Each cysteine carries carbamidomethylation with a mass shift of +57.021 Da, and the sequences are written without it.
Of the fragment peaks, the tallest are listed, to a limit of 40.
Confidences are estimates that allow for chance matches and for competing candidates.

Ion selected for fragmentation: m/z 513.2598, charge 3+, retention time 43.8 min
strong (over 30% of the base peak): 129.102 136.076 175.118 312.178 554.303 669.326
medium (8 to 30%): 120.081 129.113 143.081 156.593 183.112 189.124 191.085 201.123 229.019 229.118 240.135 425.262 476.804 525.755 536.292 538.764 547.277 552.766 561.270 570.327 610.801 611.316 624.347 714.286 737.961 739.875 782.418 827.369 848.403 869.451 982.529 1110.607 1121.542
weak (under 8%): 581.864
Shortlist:
1. KKLENCNYAVELG [0.65]
2. KKIENCNYAVELG [0.25]
Fragment ions (top candidate): 189.124 [y2], 129.102 [b2++], 525.755 [b8++], 1121.542 [b9], 561.270 [b9++], 610.801 [b10++], 552.766 [b9-NH3++], 136.076 [immonium Y]
Likely co-fragmented peptide: KEVSMDDHKLSLDELHR, charge 4, m/z 513.76; its peaks: 175.118 [y1], 312.178 [y2], 425.262 [y3], 554.303 [y4], 669.326 [y5], 782.418 [y6], 869.451 [y7], 982.529 [y8]

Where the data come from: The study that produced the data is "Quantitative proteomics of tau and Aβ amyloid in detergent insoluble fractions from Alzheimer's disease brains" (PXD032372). The analysed material came from Homo sapiens. Experimental condition: material: frontal cortex; clinical group: Alzheimer's disease. The digesting enzyme was Lys-N. For these measurements the instrument was Orbitrap Eclipse and fragmentation was done by HCD.